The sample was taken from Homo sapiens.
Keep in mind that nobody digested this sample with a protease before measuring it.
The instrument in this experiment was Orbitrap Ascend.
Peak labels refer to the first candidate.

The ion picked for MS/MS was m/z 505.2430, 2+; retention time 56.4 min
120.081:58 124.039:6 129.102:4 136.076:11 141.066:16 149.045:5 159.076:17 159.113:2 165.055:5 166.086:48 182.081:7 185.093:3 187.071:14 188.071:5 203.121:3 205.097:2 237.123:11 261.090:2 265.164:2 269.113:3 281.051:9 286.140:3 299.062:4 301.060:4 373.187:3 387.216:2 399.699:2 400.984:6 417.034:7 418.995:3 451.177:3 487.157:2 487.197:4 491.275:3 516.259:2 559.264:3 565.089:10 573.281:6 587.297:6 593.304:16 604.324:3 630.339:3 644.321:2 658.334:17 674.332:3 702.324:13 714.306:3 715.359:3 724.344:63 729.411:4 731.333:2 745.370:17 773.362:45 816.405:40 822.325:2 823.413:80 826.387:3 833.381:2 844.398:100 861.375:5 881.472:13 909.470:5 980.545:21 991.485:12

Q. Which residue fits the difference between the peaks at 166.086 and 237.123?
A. A difference of 71.037 is observed; it matches alanine (A), residue mass 71.037.

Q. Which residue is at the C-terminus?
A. Residue: phenylalanine (F).

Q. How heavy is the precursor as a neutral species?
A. Computed: 1008.471 Da. Method: (m/z − 1.00728) × 2.

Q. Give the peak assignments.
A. y1 +F 166.09; y2 +A 237.12; y5 +REA 593.30; y6 +M 724.34; y7 +V 823.41; b2 +GE 187.07; b3 +V 286.14; b5 +MR 573.28; b6 +E 702.32; b7 +A 773.36; b8 +A 844.40; b8-H2O 826.39; a2 159.08; a6 674.33; a7 745.37; a8 816.41; int(VMR) 387.22; int(EVMR) 516.26; immonium F 120.08

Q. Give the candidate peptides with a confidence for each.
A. GEVMREAAF
Conf.: 99%